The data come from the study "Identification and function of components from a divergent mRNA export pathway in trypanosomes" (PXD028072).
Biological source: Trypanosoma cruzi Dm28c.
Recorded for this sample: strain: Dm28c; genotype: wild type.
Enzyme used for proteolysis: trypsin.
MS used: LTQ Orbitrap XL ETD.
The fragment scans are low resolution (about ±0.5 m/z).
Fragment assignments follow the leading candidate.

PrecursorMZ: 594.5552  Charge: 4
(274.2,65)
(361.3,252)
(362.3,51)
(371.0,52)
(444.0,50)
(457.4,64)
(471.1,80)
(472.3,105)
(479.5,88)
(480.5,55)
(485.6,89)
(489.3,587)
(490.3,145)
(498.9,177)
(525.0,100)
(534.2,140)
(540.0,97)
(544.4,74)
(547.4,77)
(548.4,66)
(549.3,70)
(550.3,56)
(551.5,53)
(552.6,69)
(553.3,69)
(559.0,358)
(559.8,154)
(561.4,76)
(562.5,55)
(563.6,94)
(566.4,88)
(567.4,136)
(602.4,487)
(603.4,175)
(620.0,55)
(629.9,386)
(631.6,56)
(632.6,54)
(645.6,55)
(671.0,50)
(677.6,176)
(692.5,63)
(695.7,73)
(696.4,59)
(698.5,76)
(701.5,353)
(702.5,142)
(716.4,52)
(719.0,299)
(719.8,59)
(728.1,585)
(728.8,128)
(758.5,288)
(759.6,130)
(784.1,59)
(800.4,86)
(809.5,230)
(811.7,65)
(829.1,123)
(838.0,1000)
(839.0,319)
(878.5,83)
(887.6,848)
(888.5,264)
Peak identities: {"274.2": "y2 +VR", "361.3": "y3 +S", "489.3": "y4 +Q", "602.4": "y5 +L", "701.5": "y6 +V", "758.5": "y7 +G", "563.6": "b11++", "620.0": "b12++ +L", "677.6": "b13++ +D", "728.1": "b14++ +T", "809.5": "b15++ +Y", "838.0": "b16++ +G", "559.0": "b16+++", "887.6": "b17++ +V", "629.9": "b18+++ +L", "472.3": "y4-NH3", "800.4": "b15-H2O++", "829.1": "b16-H2O++", "878.5": "b17-H2O++", "719.0": "y13++ or b14-H2O++", "362.3": "y3 isotope", "490.3": "y4 isotope", "603.4": "y5 isotope", "702.5": "y6 isotope", "759.6": "y7 isotope"}
Best match: FHGGSKPDLADLDTYGVLQSVR
Assignment confidence: almost certain, 99%
Not ruled out: nothing close
Elemental formula: C105H163N29O34
Monoisotopic mass: 2374.1917 Da
Error: -0.0 ppm
Share of listed intensity explained: 67%
Protein match: Glutaredoxin domain-containing protein (TCDM_06702, V5DC17)
Neutral mass: 2374.192 Da
Order taken from the database: F1-D11, V21-R22